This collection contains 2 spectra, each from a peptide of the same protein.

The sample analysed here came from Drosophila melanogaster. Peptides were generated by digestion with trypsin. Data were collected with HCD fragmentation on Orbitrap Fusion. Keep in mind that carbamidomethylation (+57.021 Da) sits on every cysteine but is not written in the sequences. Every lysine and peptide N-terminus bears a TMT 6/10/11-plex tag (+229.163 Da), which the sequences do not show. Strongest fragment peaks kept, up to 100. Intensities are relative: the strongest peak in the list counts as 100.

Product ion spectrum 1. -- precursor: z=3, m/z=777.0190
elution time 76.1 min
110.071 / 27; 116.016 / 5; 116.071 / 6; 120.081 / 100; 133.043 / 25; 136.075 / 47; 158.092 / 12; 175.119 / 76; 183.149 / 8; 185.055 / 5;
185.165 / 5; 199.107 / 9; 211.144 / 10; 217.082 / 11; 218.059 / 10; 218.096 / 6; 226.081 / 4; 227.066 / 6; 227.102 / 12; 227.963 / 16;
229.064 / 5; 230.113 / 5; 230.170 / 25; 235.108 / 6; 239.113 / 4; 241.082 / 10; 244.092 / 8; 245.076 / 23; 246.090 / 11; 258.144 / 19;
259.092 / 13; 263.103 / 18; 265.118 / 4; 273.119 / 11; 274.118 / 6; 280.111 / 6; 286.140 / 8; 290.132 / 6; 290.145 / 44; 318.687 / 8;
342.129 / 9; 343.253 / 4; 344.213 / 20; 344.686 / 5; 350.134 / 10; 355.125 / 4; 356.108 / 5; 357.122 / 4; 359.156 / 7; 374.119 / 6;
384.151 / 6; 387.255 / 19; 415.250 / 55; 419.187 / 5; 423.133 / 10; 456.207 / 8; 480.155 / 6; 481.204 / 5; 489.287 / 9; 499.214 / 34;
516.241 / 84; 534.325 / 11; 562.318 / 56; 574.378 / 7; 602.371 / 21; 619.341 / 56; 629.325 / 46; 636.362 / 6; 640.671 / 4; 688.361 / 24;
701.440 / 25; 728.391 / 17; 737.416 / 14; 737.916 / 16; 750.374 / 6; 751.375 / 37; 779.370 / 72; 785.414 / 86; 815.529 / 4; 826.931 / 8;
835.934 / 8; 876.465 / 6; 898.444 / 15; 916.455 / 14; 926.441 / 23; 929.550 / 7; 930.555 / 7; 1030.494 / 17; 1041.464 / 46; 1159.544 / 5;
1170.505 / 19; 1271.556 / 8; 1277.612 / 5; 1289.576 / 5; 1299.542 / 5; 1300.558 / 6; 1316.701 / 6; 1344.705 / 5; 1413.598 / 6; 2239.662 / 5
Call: NAFGCFDEENMGVLPEDR (prob. 0.99)
Explained peaks:
y1 +R 175.12
y2 +D 290.15
y3 +E 419.19
y4 +P 516.24
y5 +L 629.33
y6 +V 728.39
y7 +G 785.41
y8 +M 916.46
y9 +N 1030.49
y10 +E 1159.54
b1 +N 344.21
b2 +A 415.25
b3 +F 562.32
b4 +G 619.34
b5 +C 779.37
b6 +F 926.44
b7 +D 1041.46
b8 +E 1170.51
b9 +E 1299.54
b10 +N 1413.60
y1-NH3 158.09
y2-NH3 273.12
y4-NH3 499.21
y8-H2O 898.44
y11-NH3 1271.56
a2 387.26
a3 534.33
a5 751.38
int LP-CO 183.15
int PE-CO 199.11
int LP 211.14
int DE-CO 217.08
int GC 218.06
int NM-CO 218.10
int EN-H2O 226.08
int DE-H2O 227.07
int PE 227.10
int FD-CO 235.11
int EE-H2O 241.08
int EN 244.09
int DE 245.08
int NM 246.09
int EE 259.09
int FD 263.10
int PED 342.13
int DEE-H2O 356.11
int DEE 374.12
int CFD 423.13
int GCFD 480.16
F immonium 120.08
C(cam) immonium 133.04
whole tag 230.17

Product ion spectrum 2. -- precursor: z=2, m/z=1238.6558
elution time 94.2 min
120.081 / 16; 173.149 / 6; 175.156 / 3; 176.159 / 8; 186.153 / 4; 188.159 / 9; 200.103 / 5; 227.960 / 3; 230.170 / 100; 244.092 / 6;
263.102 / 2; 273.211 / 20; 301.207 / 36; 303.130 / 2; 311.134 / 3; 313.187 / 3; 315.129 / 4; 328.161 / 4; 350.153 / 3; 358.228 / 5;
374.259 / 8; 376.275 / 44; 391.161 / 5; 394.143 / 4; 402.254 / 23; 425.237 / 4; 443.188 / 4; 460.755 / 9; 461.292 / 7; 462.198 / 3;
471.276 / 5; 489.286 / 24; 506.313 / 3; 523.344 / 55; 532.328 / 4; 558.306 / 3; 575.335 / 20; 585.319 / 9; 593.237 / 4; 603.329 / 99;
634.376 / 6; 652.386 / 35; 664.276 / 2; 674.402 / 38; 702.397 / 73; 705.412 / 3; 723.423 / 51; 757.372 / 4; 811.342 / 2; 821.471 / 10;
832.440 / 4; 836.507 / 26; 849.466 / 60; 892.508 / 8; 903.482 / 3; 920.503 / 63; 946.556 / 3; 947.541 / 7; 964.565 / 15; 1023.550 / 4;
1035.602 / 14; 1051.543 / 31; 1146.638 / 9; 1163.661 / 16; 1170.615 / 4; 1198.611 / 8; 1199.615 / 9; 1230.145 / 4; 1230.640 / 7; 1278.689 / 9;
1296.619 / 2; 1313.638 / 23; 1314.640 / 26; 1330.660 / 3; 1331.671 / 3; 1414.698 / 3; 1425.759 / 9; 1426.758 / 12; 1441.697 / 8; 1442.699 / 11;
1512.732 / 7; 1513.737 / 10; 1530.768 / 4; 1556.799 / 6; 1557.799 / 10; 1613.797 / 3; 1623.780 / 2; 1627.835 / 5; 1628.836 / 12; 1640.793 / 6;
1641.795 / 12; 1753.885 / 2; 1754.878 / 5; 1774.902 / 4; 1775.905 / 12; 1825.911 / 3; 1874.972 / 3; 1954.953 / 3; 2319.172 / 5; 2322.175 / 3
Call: ATSNVFAMFDQAQIAEFK (prob. 0.99)
Explained peaks:
y1 +K 376.28
y2 +F 523.34
y3 +E 652.39
y4 +A 723.42
y5 +I 836.51
y6 +Q 964.57
y7 +A 1035.60
y8 +Q 1163.66
y9 +D 1278.69
y10 +F 1425.76
y11 +M 1556.80
y12 +A 1627.84
y13 +F 1774.90
b1 +A 301.21
b2 +T 402.25
b3 +S 489.29
b4 +N 603.33
b5 +V 702.40
b6 +F 849.47
b7 +A 920.50
b8 +M 1051.54
b9 +F 1198.61
b10 +D 1313.64
b11 +Q 1441.70
b12 +A 1512.73
b13 +Q 1640.79
b14 +I 1753.89
y2-NH3 506.31
y3-H2O 634.38
y4-H2O 705.41
y6-H2O 946.56
y6-NH3 947.54
y8-NH3 1146.64
b3-H2O 471.28
b4-H2O 585.32
b6-NH3 832.44
b7-NH3 903.48
b10-NH3 1296.62
b13-NH3 1623.78
a1 273.21
a2 374.26
a3 461.29
a4 575.34
a5 674.40
a6 821.47
a7 892.51
a8 1023.55
a9 1170.62
p-NH3++ 1230.15
int QA 200.10
int DQ 244.09
int FD 263.10
int TSN 303.13
int AQI 313.19
int DQA 315.13
int QAQ 328.16
int FAM 350.15
int FDQ 391.16
int MFD 394.14
int DQAQ 443.19
int FDQA 462.20
F immonium 120.08
whole tag 230.17
b9 isotope 1199.62
p-NH3++ isotope 1230.64
b10 isotope 1314.64
y10 isotope 1426.76
b11 isotope 1442.70
b12 isotope 1513.74
y11 isotope 1557.80
b14 isotope 1754.88

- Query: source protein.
  Myosin regulatory light chain sqh (sqh, P40423).

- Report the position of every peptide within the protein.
  ATSNVFAMFDQAQIAEFK (20-37), NAFGCFDEENMGVLPEDR (107-124).

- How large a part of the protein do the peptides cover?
  36/174 residues (21%).